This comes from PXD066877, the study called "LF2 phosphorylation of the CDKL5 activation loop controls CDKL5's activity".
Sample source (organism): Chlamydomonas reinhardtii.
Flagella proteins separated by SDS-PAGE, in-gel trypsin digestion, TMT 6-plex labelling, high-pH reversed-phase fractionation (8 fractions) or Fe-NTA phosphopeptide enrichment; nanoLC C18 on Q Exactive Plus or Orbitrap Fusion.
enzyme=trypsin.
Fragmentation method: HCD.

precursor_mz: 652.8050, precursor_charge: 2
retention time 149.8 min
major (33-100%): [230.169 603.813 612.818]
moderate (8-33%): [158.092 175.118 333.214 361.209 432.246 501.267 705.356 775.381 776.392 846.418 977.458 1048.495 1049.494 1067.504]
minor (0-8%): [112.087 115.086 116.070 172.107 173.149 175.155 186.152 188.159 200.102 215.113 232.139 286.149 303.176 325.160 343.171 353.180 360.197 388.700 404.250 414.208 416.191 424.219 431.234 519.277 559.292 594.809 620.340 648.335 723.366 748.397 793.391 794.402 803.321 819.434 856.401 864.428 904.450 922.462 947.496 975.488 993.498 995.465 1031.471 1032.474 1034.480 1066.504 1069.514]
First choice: (tmt)-MAS(ph)FGAAGAGR
Certainty: near certain, 99%
PTMs: a TMT 6/10/11-plex tag on the N-terminus and phosphorylation on S3
Chemical formula: C49[13C]4H87N15[15N]O18PS
Error: +0.6 ppm
Bonds covered: 8 of 10
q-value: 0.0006
Residues whose order the peaks leave open: S3-F4, G5-A6
Fragment assignments:
m/z 175.118: y1
m/z 232.139: y2
m/z 303.176: y3
m/z 360.197: y4
m/z 431.234: y5
m/z 559.292: y7
m/z 361.209: b1
m/z 432.246: b2
m/z 158.092: y1-NH3
m/z 215.113: y2-NH3
m/z 286.149: y3-NH3
m/z 343.171: y4-NH3
m/z 414.208: y5-NH3
m/z 775.381: y9-H3PO4
m/z 846.418: y10-H3PO4
m/z 501.267: b3-H3PO4
m/z 648.335: b4-H3PO4
m/z 705.356: b5-H3PO4
m/z 776.392: b6-H3PO4
m/z 904.450: b8-H3PO4
m/z 975.488: b9-H3PO4
m/z 333.214: a1
m/z 404.250: a2
m/z 603.813: precursor-H3PO4²⁺
m/z 200.102: internal GAA
m/z 112.087: imm(R-NH3)
m/z 230.169: cleaved tag